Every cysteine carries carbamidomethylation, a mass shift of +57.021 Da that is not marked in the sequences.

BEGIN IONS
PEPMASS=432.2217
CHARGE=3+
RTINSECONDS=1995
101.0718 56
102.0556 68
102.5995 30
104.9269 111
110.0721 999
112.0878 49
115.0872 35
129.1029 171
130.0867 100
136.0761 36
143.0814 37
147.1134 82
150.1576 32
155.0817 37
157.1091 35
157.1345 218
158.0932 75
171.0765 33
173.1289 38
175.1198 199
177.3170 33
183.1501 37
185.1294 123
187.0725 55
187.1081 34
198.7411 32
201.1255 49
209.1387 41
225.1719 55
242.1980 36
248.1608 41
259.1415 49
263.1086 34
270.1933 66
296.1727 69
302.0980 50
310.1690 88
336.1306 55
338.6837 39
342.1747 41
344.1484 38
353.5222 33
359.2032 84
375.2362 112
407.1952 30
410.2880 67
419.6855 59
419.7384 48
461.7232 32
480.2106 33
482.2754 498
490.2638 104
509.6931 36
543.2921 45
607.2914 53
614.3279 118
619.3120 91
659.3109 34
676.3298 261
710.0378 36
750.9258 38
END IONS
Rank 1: RLPDHGEDVTR
Probability: 99%
Theoretical neutral mass: 1293.6426 Da
Intensity explained: 58%
From protein: 4-hydroxyphenylpyruvate dioxygenase (hppD, A0ABR4RI68)
Organism: Bordetella bronchiseptica
Stretches of unproven order: R1-L2, P3-D4, V9-T10
What each peak is:
- 102.0556: Imm-E
- 110.0721: Imm-H
- 112.0878: Imm-R-17
- 157.1091: y1-18
- 158.0932: y1-17
- 173.1289: internal VT-28
- 175.1198: y1
- 187.0725: internal GE
- 201.1255: internal VT
- 242.1980: a2
- 259.1415: y2-17
- 270.1933: b2
- 302.0980: internal GED
- 310.1690: b5^2
- 338.6837: b6^2
- 344.1484: internal EDV
- 375.2362: y3
- 407.1952: y7^2
- 482.2754: b4
- 490.2638: y4
- 619.3120: y5
- 659.3109: y6-17
- 676.3298: y6

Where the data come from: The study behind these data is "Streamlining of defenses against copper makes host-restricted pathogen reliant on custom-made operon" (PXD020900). This one is from Bordetella bronchiseptica. The sample: material: cells; medium: Stainer-Scholte medium. The proteins underwent trypsin digestion. Spectrometer: Q Exactive.